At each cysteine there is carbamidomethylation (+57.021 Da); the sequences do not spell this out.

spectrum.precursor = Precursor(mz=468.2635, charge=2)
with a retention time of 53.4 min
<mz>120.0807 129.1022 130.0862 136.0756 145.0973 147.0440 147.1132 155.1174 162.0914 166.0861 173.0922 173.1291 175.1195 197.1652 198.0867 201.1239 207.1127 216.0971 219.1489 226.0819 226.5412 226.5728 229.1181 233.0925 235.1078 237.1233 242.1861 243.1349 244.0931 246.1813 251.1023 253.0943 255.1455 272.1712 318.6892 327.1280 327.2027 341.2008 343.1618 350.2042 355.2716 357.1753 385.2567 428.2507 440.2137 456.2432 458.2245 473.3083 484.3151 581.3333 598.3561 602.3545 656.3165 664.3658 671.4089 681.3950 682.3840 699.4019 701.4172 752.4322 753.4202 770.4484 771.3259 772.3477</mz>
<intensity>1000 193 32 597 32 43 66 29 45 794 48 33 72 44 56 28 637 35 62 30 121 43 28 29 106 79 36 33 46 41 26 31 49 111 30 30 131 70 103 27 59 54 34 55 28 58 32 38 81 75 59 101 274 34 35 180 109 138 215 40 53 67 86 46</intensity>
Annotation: 120.0807 immonium F; 207.1127 a2; 701.4172 y6; 129.1022 y1-H2O; 327.2027 int. NIV; 235.1078 b2; 343.1618 int. VEN; 602.3545 y5; 147.1132 y1; 456.2432 int. VENI; 357.1753 int. ENI; 246.1813 y2; 473.3083 y4; 130.0862 y1-NH3
Sequence: SFVENIVK (high, 98%)
PTMs: none
Mass error: +0.1 ppm
Bond coverage: 5 of 7
Organism: Fervidobacterium pennivorans
Observed mass: 934.512 Da
Residues whose order the peaks leave open: S1-F2, N5-I6

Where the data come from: Organism: Fervidobacterium pennivorans DSM 9078. Conditions of this sample: strain: DSM 9078; genome: CP003260. Proteolysis was carried out with trypsin. Source instrument: Orbitrap Exploris 480.